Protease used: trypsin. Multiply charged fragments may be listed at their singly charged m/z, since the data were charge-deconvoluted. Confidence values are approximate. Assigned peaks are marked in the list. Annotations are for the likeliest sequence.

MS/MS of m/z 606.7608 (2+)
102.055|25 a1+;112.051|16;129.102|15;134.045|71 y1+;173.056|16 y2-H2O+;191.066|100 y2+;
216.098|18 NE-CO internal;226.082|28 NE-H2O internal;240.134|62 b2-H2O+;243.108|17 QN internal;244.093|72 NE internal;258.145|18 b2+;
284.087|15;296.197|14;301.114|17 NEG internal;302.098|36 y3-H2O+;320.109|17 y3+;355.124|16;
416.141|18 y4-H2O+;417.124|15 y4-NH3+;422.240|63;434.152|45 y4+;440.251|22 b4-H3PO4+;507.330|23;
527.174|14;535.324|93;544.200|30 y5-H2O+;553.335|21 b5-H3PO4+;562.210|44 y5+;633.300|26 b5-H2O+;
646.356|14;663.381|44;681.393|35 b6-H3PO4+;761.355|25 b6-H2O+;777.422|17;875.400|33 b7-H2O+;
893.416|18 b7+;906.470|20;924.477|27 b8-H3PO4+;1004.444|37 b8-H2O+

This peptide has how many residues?
Peptide length = 10 residues.

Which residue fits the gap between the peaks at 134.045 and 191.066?
The interval measures 57.021 and matches glycine (G), residue mass 57.021.

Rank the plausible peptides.
* EKS(ph)LLQNEGD	almost certain